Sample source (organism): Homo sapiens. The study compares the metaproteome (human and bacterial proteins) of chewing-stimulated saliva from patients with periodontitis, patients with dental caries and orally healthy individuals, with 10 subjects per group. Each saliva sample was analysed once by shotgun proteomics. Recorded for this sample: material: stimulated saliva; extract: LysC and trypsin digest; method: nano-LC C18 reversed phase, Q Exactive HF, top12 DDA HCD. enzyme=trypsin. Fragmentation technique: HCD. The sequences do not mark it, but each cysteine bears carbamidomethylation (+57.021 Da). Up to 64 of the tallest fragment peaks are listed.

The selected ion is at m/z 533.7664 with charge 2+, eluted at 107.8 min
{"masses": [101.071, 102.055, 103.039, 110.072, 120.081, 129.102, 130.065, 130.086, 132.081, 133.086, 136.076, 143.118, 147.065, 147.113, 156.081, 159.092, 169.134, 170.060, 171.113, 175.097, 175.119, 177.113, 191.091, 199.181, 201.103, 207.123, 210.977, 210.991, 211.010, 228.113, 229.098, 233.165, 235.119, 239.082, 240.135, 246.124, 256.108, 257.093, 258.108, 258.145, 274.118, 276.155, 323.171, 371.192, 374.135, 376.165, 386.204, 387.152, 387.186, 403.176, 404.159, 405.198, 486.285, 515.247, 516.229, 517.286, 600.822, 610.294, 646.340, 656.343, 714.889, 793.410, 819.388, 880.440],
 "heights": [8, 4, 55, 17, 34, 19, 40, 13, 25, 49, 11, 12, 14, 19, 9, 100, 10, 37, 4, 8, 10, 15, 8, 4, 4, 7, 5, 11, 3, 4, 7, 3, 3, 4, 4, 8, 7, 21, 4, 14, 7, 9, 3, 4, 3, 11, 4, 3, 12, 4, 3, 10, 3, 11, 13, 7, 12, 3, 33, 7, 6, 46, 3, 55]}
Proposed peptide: WSFLQEQ[Deamidated]K - 99%
Calculated mass: 1065.5131 Da
Share of listed intensity explained: 48%
Source protein: Keratin, type II cuticular Hb4 (KRT84, Q9NSB2)
Location: 197-204
Species: Homo sapiens
Measured neutral mass: 1065.518 Da
Peak assignments: 147.11 = y1; 276.16 = y2; 405.20 = y3; 646.34 = y5; 793.41 = y6; 880.44 = y7; 274.12 = b2; 129.10 = y1-H2O; 130.09 = y1-NH3; 258.15 = y2-H2O; 387.19 = y3-H2O; 515.25 = y4-H2O; 516.23 = y4-NH3; 256.11 = b2-H2O; 403.18 = b3-H2O; 246.12 = a2; 258.11 = int QE; 371.19 = int LQE; 387.15 = int QEQ[Deamidated]; 101.07 = immonium Q; 102.06 = immonium E; 120.08 = immonium F; 159.09 = immonium W